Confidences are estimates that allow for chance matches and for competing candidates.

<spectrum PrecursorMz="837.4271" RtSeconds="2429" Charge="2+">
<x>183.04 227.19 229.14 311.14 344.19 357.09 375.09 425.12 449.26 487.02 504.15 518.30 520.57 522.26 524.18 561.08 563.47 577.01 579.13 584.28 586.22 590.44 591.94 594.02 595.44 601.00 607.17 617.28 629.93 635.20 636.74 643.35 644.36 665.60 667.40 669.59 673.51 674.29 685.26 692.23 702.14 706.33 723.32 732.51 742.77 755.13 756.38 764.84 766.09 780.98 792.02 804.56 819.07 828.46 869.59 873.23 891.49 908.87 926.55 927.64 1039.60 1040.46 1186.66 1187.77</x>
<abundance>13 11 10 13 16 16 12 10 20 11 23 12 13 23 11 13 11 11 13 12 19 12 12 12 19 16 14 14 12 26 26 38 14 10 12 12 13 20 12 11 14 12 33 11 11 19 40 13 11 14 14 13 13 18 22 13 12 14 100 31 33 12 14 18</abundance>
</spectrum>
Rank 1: IDDGSFIGIIGHTGSGK
Reliability: 99%
PTMs: none
Elemental formula: C73H116N20O25
Precursor error: -1.4 ppm
Share of listed intensity explained: 44%
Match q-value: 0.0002
From protein: Energy-coupling factor transporter ATP-binding protein EcfA2 (Ccel_0791, B8I812)
Position in protein: 30-46
What each peak is: y10 926.55; y8 756.38; y7 643.35; y11 1039.60; y15^2 723.32; y10 M+1 927.64; b6 635.20; y9 869.59; y5 449.26; y6 586.22; precursor-H2O^2 828.46; b3 344.19; y12 1186.66; y7 M+1 644.36; y16^2 780.98; b6-H2O 617.28; y11 M+1 1040.46; y12^2 594.02; b2 229.14

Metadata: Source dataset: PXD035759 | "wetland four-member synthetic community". Recorded for this sample: organism: Ruminiclostridium cellulolyticum + Desulfovibrio vulgaris + Methanospirillum hungatei + Methanosaeta concilii; strain: H10 + Hildenborough + JF-1 + GP6; material: cells (quad-culture cell pellet); medium: modified VM medium with 10 g/L cellulose. Digestion protease: trypsin. Which instrument and fragmentation? LTQ Orbitrap Elite and HCD. Expect fragment mass errors of up to 0.5 m/z.